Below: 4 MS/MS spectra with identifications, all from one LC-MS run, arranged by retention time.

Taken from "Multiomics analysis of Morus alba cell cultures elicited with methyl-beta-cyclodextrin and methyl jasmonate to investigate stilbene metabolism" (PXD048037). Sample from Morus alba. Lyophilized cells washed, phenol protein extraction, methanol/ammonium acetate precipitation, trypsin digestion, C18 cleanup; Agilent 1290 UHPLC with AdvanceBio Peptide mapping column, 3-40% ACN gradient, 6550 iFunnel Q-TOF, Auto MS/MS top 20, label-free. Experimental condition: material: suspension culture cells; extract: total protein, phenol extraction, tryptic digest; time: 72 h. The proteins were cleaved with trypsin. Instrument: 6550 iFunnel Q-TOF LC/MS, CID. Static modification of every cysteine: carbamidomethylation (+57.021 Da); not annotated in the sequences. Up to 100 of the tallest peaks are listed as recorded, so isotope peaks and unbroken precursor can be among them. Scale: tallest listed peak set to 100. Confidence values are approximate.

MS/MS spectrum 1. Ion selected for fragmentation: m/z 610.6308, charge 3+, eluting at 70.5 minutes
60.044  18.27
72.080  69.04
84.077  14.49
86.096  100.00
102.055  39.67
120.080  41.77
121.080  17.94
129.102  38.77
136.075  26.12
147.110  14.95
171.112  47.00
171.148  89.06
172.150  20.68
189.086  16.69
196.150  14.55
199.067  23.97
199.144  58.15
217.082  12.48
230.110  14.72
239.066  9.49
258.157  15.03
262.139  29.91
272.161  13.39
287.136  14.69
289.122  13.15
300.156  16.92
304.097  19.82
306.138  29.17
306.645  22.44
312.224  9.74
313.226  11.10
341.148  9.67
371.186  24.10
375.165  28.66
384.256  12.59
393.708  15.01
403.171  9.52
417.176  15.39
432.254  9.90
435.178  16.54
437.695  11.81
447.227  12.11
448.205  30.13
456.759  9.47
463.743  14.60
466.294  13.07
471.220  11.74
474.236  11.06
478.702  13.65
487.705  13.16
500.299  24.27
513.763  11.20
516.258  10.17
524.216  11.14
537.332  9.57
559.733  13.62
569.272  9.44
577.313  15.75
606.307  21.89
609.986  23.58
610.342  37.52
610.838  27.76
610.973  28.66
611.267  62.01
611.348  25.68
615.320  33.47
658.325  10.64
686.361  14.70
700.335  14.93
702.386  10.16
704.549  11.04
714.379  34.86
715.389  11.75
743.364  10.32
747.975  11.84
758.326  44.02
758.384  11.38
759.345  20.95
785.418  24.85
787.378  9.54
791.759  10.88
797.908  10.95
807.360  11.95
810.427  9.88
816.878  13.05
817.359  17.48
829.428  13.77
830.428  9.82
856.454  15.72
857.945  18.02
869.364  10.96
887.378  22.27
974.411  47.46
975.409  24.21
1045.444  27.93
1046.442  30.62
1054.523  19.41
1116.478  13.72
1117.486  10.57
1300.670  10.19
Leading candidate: VVIGMDVAASEFYGEDK, probable
Mods: none
Order taken from the database: G4-M5, G14-E15
Assigned peaks:
60.044	imm. S
72.080	imm. V
86.096	imm. L/I
102.055	imm. E
120.080	imm. F
129.102	y1-H2O
136.075	imm. Y
147.110	y1
171.112	internal IG
171.148	a2
172.150	a2 M+1
189.086	internal SE-CO
199.144	b2
217.082	internal SE
262.139	y2
304.097	internal GMD
306.138	y5++
312.224	b3
417.176	internal IGMD
435.178	y7-H2O++
448.205	y4
478.702	y8-H2O++
487.705	y8++
500.299	b5
615.320	b6
714.379	b7
715.389	b7 M+1
758.326	y6
785.418	b8
807.360	y15-H2O++
856.454	b9
869.364	y7-H2O
887.378	y7
974.411	y8
975.409	y8 M+1
1045.444	y9
1046.442	y9 M+1
1054.523	b11-H2O
1116.478	y10
1117.486	y10 M+1

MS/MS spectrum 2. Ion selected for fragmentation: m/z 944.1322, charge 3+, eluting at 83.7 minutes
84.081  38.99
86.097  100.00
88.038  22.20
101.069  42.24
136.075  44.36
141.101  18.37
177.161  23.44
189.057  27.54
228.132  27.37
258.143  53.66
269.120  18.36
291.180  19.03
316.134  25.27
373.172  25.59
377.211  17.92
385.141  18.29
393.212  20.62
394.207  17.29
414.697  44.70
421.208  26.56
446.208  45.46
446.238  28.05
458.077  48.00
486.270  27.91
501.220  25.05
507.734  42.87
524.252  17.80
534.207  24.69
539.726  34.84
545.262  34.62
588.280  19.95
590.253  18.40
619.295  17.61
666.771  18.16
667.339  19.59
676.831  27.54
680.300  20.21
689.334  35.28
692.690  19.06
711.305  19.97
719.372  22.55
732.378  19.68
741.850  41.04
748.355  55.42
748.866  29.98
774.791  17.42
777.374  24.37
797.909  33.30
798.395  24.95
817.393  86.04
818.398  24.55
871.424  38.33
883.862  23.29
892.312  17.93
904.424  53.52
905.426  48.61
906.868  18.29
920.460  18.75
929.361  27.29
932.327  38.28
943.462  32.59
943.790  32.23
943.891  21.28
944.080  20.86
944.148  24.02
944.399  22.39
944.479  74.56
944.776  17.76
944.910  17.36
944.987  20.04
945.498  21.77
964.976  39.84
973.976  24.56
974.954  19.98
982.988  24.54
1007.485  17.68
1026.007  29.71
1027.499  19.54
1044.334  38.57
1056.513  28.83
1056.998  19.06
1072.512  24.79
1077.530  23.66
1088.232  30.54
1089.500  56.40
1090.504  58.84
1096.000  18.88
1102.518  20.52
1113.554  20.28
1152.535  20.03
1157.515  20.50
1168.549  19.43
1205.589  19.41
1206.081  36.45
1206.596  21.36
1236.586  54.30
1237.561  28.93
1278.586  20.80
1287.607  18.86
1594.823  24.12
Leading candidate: SGLYGQIFRPDNFVFGQSGAGNNWAK, probable
Mods: none
Order taken from the database: S1-L3, G5-I7, R9-N12, G16-Q17, G19-A20, G21-K26
Assigned peaks:
84.081	imm. K-NH3
86.097	imm. L/I
88.038	imm. D
101.069	imm. Q
136.075	imm. Y
258.143	b3
393.212	a4
421.208	b4
446.238	internal GQIF
507.734	y10-H2O++
545.262	y11++
588.280	b6-H2O
689.334	y6
719.372	b7
741.850	y14++
748.355	b13++
797.909	b14++
817.393	y8
818.398	y8 M+1
871.424	b15++
904.424	y9
905.426	y9 M+1
973.976	y18-H2O++
982.988	y18++
1007.485	b18++
1027.499	b19-NH3++
1056.513	y19++
1089.500	y11
1090.504	y11 M+1
1168.549	y21-NH3++
1205.589	y22++
1206.081	y22++ M+1
1236.586	y12
1278.586	y23-NH3++
1594.823	b14

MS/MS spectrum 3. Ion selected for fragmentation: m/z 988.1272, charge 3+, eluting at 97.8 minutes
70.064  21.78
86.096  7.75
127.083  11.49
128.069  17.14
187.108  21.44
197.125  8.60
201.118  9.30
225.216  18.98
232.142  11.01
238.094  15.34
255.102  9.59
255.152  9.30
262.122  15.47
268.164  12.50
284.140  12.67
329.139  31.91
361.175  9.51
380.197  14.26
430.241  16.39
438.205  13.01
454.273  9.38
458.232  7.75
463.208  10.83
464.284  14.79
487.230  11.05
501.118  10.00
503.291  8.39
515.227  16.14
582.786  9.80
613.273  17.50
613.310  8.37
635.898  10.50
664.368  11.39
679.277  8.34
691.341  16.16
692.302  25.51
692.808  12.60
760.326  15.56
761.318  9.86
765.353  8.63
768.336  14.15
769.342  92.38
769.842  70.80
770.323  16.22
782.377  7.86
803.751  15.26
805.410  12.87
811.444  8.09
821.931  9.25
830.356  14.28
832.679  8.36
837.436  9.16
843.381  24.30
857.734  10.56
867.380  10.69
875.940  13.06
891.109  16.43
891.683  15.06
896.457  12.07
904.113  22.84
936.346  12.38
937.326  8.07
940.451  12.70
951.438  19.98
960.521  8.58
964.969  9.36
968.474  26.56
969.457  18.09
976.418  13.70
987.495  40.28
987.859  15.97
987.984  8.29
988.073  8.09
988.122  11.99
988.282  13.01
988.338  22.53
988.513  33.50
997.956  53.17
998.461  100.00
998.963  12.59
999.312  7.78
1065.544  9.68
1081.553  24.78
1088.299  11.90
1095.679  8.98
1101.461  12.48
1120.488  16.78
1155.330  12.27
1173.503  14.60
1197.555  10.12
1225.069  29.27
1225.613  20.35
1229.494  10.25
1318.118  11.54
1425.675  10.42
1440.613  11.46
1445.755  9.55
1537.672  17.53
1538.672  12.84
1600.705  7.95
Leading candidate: DVNWPLGWPVGGFPGPQGPYYCGAGADK, probable
Mods: only the fixed ones
Order taken from the database: D1-N3, P5-G7, P9-F13, P16-G18, P19-K28
Assigned peaks:
70.064	imm. P
86.096	imm. L/I
187.108	a2
268.164	internal PLG
329.139	b3
487.230	a4
515.227	b4
692.302	y13++
692.808	y13++ M+1
760.326	y15-H2O++
765.353	b7-NH3
769.342	y15++
769.842	y15++ M+1
782.377	b7
951.438	b8-NH3
968.474	b8
988.122	parent+++
997.956	y20++
998.461	y20++ M+1
998.963	y20++ M+2
1101.461	y10
1425.675	b13
1440.613	y14
1537.672	y15
1538.672	y15 M+1

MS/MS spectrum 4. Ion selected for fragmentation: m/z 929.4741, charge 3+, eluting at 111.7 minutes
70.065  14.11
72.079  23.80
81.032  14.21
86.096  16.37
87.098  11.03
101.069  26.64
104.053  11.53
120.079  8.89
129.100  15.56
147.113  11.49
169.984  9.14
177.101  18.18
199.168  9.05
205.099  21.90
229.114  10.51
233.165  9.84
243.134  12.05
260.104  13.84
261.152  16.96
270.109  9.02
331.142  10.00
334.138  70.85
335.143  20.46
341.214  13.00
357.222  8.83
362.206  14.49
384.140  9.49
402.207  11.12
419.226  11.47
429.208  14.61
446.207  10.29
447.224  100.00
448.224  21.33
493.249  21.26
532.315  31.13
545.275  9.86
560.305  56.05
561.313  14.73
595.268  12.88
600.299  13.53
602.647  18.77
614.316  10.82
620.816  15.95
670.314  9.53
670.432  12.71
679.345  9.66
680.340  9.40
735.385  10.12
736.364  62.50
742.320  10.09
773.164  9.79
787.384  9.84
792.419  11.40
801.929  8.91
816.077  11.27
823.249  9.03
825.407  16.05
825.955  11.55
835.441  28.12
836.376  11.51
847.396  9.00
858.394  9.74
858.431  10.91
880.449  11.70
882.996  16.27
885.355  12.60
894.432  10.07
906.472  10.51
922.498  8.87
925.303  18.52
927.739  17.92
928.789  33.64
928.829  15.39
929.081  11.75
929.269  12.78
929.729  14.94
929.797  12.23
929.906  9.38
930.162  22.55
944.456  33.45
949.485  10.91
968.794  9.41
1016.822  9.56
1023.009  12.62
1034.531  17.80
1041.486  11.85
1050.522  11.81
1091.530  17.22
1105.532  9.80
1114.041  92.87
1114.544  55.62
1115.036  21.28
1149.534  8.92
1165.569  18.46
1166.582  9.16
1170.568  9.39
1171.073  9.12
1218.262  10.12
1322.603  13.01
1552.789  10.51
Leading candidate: GFELIPSENFTSLSVMQAVGSVMTNK, probable
Mods: none
Order taken from the database: G1-F2, P6-S12, L13-V15, S21-V22
Assigned peaks:
70.065	imm. P
72.079	imm. V
86.096	imm. L/I
104.053	imm. M
120.079	imm. F
147.113	y1
177.101	a2
205.099	b2
243.134	internal EL
260.104	internal MQ
261.152	y2
331.142	internal MQA
334.138	b3
335.143	b3 M+1
362.206	y3
419.226	a4
429.208	b4-H2O
446.207	internal SVMQ
447.224	b4
448.224	b4 M+1
493.249	y4
532.315	a5
560.305	b5
561.313	b5 M+1
679.345	y6
736.364	y7
835.441	y8
906.472	y9
1034.531	y10
1105.532	y21-NH3++
1114.041	y21++
1114.544	y21++ M+1
1165.569	y11
1166.582	y11 M+1
1170.568	y22++
1171.073	y22++ M+1
1322.603	b12